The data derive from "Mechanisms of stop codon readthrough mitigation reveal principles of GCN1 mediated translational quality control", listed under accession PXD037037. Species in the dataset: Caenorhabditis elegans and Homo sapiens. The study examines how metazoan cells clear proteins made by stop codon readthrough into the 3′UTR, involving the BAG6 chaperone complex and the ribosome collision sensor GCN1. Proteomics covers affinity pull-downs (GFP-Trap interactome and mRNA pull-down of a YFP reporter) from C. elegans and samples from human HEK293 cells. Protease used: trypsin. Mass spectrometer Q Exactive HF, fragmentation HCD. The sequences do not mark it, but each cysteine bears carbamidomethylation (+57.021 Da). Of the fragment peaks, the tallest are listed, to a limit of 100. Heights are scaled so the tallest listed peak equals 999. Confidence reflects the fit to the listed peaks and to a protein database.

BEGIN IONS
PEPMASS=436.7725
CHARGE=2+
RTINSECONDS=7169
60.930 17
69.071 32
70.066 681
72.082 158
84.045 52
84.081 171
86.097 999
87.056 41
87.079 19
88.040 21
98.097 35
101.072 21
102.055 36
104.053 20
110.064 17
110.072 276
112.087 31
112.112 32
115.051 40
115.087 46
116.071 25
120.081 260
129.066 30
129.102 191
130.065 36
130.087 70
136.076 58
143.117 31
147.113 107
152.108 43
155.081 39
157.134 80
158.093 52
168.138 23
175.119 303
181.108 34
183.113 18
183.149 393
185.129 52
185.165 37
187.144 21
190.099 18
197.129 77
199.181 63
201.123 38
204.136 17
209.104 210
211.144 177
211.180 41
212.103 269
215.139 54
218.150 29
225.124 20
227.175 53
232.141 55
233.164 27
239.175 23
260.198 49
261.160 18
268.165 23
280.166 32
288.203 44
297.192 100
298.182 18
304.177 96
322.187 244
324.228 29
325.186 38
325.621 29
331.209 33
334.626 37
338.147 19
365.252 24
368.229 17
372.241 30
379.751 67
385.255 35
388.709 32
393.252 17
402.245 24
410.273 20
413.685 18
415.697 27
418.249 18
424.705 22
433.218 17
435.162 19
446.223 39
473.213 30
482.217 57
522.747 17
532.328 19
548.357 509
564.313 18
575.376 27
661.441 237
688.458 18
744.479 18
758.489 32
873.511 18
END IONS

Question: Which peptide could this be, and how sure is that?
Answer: {"GGPLLIFR": "strong, 90%"}

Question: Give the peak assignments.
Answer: 175.119 = y1 | 322.187 = y2 | 548.357 = y4 | 661.441 = y5 | 758.489 = y6 | 379.751 = y6++ | 115.051 = b2 | 212.103 = b3 | 325.186 = b4 | 158.093 = y1-NH3 | 304.177 = y2-H2O | 418.249 = y3-NH3 | 87.056 = a2 | 297.192 = a4 | 155.081 = internal GP | 183.149 = internal PL-CO | 199.181 = internal LL-CO | 211.144 = internal PL | 227.175 = internal LL | 233.164 = internal IF-CO | 261.160 = internal IF | 268.165 = internal GPL | 324.228 = internal PLL | 70.066 = imm. P | 86.097 = imm. L/I | 112.087 = imm. R-NH3 | 120.081 = imm. F

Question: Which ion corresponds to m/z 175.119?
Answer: At m/z 175.119 the ion is y1, which denotes the last residue (R), charge 1+.

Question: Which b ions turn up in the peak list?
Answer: b2, b3 and b4.

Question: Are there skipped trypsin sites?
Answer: None.